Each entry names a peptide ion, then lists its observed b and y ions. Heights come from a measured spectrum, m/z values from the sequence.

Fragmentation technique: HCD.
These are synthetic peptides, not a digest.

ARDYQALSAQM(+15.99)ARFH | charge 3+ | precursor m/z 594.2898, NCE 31
156.077   38 y1
228.146   2 b2
230.127   1 y3 2+
253.622   1 b4 2+
265.645   2 y4 2+
303.145   8 y2
317.651   20 b5 2+
339.163   9 y5 2+
343.172   6 b3
353.169   26 b6 2+
403.192   12 y6 2+
409.711   12 b7 2+
438.711   14 y7 2+
453.227   19 b8 2+
459.246   10 y3
482.227   23 y8 2+
488.746   3 b9 2+
506.236   6 b4
530.283   29 y4
538.769   6 y9 2+
552.775   2 b10 2+
574.287   3 y10 2+
626.293   4 b11 2+
634.294   32 b5
638.317   1 y11 2+
677.319   41 y5
705.331   100 b6
719.848   1 y12 2+
739.862   16 b13 2+
777.362   2 y13 2+
805.377   28 y6
813.396   17 b14 2+
818.416   33 b7
876.414   18 y7
905.448   18 b8
963.447   32 y8
976.485   14 b9
1076.531   4 y9
1104.543   4 b10
1147.568   1 y10

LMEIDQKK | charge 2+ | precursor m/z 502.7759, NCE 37
147.113   14 y1
245.132   33 b2
259.650   1 y4 2+
275.208   33 y2
316.192   1 y5 2+
374.174   19 b3
380.714   1 y6 2+
403.266   27 y3
446.234   11 y7 2+
518.293   42 y4
631.377   48 y5
760.420   100 y6
891.460   50 y7

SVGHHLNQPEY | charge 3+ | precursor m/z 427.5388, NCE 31
182.081   86 y1
187.108   13 b2
244.129   1 b3
259.627   1 b5 2+
311.124   1 y2
316.169   2 b6 2+
373.191   28 b7 2+
381.188   4 b4
408.177   2 y3
437.220   100 b8 2+
485.746   9 b9 2+
518.247   11 b5
519.244   3 y8 2+
631.331   9 b6
745.374   20 b7
873.433   24 b8

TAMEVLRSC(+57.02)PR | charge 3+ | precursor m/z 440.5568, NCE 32
173.092   13 b2
175.119   4 y1
272.172   4 y2
304.133   1 b3
338.171   1 y5 2+
394.713   5 y6 2+
401.218   3 b7 2+
432.202   1 y3
444.248   19 y7 2+
508.769   31 y8 2+
519.234   6 y4
574.289   100 y9 2+
609.808   39 y10 2+
788.420   1 y6

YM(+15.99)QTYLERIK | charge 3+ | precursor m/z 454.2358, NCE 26
147.113   12 y1
208.653   4 y3 2+
260.197   2 y2
273.174   1 y4 2+
311.106   20 b2
329.716   16 y5 2+
411.248   9 y6 2+
416.298   15 y3
439.165   9 b3
461.771   14 y7 2+
525.801   63 y8 2+
540.212   31 b4
545.341   64 y4
551.255   5 b8 2+
599.318   100 y9 2+
658.425   60 y5
703.276   7 b5
821.488   18 y6
922.536   12 y7

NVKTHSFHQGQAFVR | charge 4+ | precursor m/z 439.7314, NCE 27
175.119   24 y1
211.132   7 y3 2+
214.119   15 b2
246.650   5 y4 2+
274.187   34 y2
290.664   7 b5 2+
317.831   5 b8 3+
360.518   20 b9 3+
379.525   25 b10 3+
403.219   6 y7 2+
421.256   64 y3
422.211   36 b11 3+
438.555   7 y11 3+
445.890   9 b12 3+
471.749   12 y8 2+
472.237   25 y12 3+
476.243   36 b8 2+
492.293   100 y4
514.936   98 y13 3+
540.273   11 b9 2+
545.283   18 y9 2+
547.958   84 y14 3+
568.783   25 b10 2+
588.799   32 y10 2+
620.352   25 y5
632.813   26 b11 2+
657.329   22 y11 2+
668.331   18 b12 2+
677.373   32 y6
707.852   17 y12 2+
805.432   9 y7

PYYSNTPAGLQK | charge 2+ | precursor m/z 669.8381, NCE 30
147.113   22 y1
261.123   100 b2
275.171   19 y2
424.187   19 b3
511.219   9 b4
613.367   65 y6
714.414   24 y7
828.457   17 y8
915.489   59 y9
1078.553   95 y10
1241.616   14 y11

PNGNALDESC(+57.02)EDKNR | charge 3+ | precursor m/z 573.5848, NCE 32
175.119   35 y1
212.103   57 b2
269.124   20 b3
289.162   25 y2
383.167   13 b4
411.182   23 y6 2+
417.257   32 y3
454.204   28 b5
454.698   47 y7 2+
519.219   34 y8 2+
532.284   33 y4
576.733   67 y9 2+
633.275   69 y10 2+
661.326   26 y5
668.794   61 y11 2+
682.315   21 b7
725.815   30 y12 2+
754.326   88 y13 2+
811.347   100 y14 2+
811.358   100 b8
821.357   42 y6
908.389   54 y7
1037.432   31 y8
1152.459   67 y9

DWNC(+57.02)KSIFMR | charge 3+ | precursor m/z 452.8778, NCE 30
175.119   17 y1
227.118   4 y3 2+
302.114   13 b2
306.159   15 y2
391.223   5 y6 2+
416.156   2 b3
453.228   100 y3
471.238   25 y7 2+
528.260   50 y8 2+
566.312   22 y4
576.187   3 b4
621.300   3 y9 2+
653.344   52 y5
704.282   1 b5
781.439   20 y6
791.314   8 b6
941.470   3 y7

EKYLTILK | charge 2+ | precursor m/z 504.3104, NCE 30
147.113   33 y1
258.145   5 b2
260.197   29 y2
373.281   13 y3
421.208   9 b3
439.789   16 y7 2+
474.329   34 y4
534.292   2 b4
587.413   33 y5
635.340   2 b5
748.424   4 b6
750.476   100 y6
861.508   2 b7
878.571   2 y7

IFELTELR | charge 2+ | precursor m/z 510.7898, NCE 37
175.119   23 y1
259.650   1 y4 2+
261.160   23 b2
288.203   42 y2
316.192   1 y5 2+
390.202   7 b3
417.246   7 y3
503.286   1 b4
518.293   29 y4
631.377   56 y5
760.420   100 y6
907.488   50 y7

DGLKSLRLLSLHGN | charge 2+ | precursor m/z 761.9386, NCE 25
133.061   4 y1
173.056   1 b2
190.082   1 y2
286.140   1 b3
327.141   28 y3
440.225   5 y4
501.267   2 b5
527.257   13 y5
598.872   2 b11 2+
614.351   1 b6
619.372   4 y11 2+
640.341   2 y6
667.401   62 b12 2+
695.912   36 b13 2+
704.425   47 y13 2+
753.425   100 y7
770.452   3 b7
883.536   2 b8
909.526   2 y8
996.620   10 b9
1083.652   3 b10
1109.643   4 y10
1196.736   17 b11

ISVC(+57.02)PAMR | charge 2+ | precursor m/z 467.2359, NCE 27
175.119   13 y1
201.123   33 b2
300.192   2 b3
306.159   2 y2
317.644   21 y5 2+
367.178   14 y6 2+
377.197   2 y3
410.694   4 y7 2+
460.222   2 b4
474.249   100 y4
634.280   90 y5
733.348   71 y6
820.380   100 y7